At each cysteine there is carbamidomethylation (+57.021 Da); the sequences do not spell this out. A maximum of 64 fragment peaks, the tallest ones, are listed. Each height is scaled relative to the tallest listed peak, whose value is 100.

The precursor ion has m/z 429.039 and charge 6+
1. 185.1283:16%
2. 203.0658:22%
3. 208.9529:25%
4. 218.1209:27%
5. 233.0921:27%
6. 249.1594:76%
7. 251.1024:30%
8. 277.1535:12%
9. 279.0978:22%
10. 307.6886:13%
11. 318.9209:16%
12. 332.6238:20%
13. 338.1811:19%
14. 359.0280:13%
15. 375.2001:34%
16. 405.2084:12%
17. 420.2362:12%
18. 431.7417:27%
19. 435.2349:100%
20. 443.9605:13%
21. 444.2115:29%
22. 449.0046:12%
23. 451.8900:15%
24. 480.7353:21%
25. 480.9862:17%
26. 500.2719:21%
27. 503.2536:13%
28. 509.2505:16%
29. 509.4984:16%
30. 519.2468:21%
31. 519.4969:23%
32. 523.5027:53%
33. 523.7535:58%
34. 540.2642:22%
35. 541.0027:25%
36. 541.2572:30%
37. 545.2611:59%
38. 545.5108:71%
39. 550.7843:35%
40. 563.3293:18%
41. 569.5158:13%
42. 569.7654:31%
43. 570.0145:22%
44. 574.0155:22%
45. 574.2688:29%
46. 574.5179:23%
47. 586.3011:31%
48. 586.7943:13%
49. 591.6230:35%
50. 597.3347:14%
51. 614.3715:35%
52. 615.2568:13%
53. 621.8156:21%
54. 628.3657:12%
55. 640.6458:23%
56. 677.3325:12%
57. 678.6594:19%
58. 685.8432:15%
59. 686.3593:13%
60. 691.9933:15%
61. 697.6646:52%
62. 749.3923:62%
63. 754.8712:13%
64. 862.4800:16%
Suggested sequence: LYDSGNFHQHQNEHIGEKPYR - 0.99
Chemical formula: C113H161N35O35 | Explained intensity: 36% | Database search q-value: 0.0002
Peak annotations: 218.1209 (y3^2), 249.1594 (a2), 277.1535 (b2), 338.1811 (y2), 375.2001 (y6^2), 431.7417 (y7^2), 435.2349 (y3), 500.2719 (y8^2), 503.2536 (y12^3), 563.3293 (y4), 591.6230 (y14^3), 621.8156 (y10^2), 640.6458 (y15^3), 677.3325 (y11-NH3^2), 678.6594 (y16^3), 685.8432 (y11^2), 697.6646 (y17^3), 749.3923 (y6), 862.4800 (y7)

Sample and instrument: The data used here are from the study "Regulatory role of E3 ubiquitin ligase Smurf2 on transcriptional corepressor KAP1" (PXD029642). Sampled organism(s): Homo sapiens. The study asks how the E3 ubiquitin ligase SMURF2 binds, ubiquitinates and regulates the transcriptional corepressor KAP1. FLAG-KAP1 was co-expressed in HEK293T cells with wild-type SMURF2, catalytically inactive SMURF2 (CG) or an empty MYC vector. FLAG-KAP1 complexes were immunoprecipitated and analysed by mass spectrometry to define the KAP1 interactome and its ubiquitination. Conditions of this sample: strain: HEK293T; material: cells; genotype: FLAG-KAP1 overexpression. The digesting enzyme was trypsin. The spectra come from Q Exactive, and fragmentation was by HCD.